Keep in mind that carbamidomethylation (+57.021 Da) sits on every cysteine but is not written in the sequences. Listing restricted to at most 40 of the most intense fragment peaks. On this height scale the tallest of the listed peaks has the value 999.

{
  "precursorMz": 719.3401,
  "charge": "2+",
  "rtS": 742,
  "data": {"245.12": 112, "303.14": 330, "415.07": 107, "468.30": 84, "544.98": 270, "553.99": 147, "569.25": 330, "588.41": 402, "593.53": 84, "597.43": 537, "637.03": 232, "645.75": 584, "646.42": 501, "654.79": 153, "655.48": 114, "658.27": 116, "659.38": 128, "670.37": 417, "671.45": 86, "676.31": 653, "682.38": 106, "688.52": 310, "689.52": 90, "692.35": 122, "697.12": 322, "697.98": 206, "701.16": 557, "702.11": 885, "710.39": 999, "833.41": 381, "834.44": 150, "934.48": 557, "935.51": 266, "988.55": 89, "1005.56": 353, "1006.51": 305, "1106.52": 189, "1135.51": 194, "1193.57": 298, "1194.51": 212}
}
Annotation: 303.14: y2; 569.25: y4; 670.37: y5; 833.41: y6; 934.48: y7; 1005.56: y8; 1106.52: y9; 553.99: y9(2+); 1193.57: y10; 597.43: y10(2+); 645.75: y11(2+); 245.12: b2; 1135.51: b10; 544.98: y9-18(2+); 637.03: y11-18(2+); 415.07: b4-18 or y3-17; 988.55: b9-18 or y8-17; 710.39: prec-18(2+); 671.45: y5 isotope; 834.44: y6 isotope; 935.51: y7 isotope; 1194.51: y10 isotope
Putative IDs:
1. FPSTATYTHEQR [99%]
PTMs: none
Chemical formula: C63H92N18O21
Share of listed intensity explained: 57%
From protein: Uncharacterized protein (Tb08.28L1.320, Q57YY3)
Measured neutral mass: 1436.666 Da
Stretches of unproven order: H9-E10, Q11-R12

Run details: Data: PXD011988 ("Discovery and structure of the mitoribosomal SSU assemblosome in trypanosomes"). Origin (species): Trypanosoma brucei brucei TREU927. Experimental condition: strain: TREU927; material: affinity-purified mitoribosomal small subunit assembly intermediate. Enzyme: trypsin. MS instrument: LTQ Orbitrap Elite. Fragment masses are of low resolution, good to about 0.5 m/z.